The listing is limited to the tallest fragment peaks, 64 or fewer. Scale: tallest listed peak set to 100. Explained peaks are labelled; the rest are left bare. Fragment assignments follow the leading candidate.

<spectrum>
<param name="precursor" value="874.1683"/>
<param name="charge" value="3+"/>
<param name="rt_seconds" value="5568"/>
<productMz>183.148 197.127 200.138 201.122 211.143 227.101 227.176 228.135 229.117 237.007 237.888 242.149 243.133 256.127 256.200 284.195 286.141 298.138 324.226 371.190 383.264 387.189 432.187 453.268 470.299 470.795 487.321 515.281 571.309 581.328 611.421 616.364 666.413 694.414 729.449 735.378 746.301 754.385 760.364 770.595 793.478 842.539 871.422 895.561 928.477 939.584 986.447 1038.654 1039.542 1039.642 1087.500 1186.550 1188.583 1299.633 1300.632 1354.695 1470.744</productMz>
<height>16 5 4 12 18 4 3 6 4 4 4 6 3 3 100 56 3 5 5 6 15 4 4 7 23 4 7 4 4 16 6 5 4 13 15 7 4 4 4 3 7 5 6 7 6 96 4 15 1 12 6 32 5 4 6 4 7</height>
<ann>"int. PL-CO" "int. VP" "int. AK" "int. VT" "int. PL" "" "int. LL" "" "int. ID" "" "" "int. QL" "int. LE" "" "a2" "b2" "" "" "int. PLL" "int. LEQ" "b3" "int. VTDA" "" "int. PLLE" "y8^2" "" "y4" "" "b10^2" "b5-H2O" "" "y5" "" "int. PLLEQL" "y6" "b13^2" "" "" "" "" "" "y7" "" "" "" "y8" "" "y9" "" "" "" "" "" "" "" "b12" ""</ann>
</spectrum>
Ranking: {"(cam)-ILVTDAKIDDVNDIVPLLEQLVK": "75%"}

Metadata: Organism of origin: Phaeodactylum tricornutum. The sample was digested using trypsin. Acquired on Q Exactive Plus.